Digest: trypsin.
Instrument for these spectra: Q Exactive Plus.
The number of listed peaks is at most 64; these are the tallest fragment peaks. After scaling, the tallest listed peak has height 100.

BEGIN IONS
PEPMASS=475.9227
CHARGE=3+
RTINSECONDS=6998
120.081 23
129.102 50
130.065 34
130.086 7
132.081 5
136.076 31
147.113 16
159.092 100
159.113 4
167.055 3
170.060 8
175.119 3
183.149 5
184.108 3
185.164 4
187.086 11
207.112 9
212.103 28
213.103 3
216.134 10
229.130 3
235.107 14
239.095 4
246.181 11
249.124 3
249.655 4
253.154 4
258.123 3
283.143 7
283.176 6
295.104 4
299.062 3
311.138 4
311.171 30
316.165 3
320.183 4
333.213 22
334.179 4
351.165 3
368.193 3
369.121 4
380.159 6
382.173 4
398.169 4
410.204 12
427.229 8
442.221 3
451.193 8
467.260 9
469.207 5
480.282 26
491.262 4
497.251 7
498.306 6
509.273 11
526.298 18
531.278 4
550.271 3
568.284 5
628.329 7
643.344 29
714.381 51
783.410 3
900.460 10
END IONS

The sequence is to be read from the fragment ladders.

Neutral precursor mass: 1424.746 Da, from m/z 475.9227 at charge 3+.

Here is the y series, read from the C-terminus and starting from water plus a proton (19.018):
y1 147.113: +128.095 = K
y2 246.181: +99.068 = V
y3 333.213: +87.032 = S
y4 480.282: +147.069 = F
y5 643.344: +163.062 = Y
y6 714.381: +71.037 = A
y7 900.460: +186.079 = W
Mass difference, last y ion to MH+: 525.29 = residues not identified by this step

b ions read from the N-terminal end; the starting point is a proton (1.007):
b2 216.134: +215.127 = possibly K + S (order not shown)
b4 427.229: +211.095 = possibly N + P (order not shown)
b5 526.298: +99.069 = V
b7 783.410: +257.112 = possibly A + W, or E + Q (order not shown)

Result: [gap 215.127][gap 211.095]VWAYFSVK, incomplete where a mass is shown.

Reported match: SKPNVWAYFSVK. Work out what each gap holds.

215.127: SK, 215.127 by calculation
211.095: PN, 211.096 by calculation
Its calculated mass is 1424.745 Da, and the precursor gives 1424.746.

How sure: firm
Fragment ions:
- imm(F), 120.081
- y1-H2O, 129.102
- y1-NH3, 130.086
- imm(Y), 136.076
- y1, 147.113
- imm(W), 159.092
- int. PN-CO, 184.108
- int. AY-CO, 207.112
- int. PN, 212.103
- b2, 216.134
- int. AY, 235.107
- y2, 246.181
- int. WA, 258.123
- int. YF-CO, 283.143
- int. YF, 311.138
- int. PNV, 311.171
- int. FSV-H2O, 316.165
- y3, 333.213
- int. FSV, 334.179
- int. YFS-H2O, 380.159
- int. AYF, 382.173
- int. YFS, 398.169
- b4-NH3, 410.204
- b4, 427.229
- y7-NH3++, 442.221
- int. AYFS, 469.207
- y4, 480.282
- y8-H2O++, 491.262
- int. PNVW, 497.251
- a5, 498.306
- b5-NH3, 509.273
- b5, 526.298
- int. PNVWA, 568.284
- y5, 643.344
- y6, 714.381
- b7, 783.410
- y7, 900.460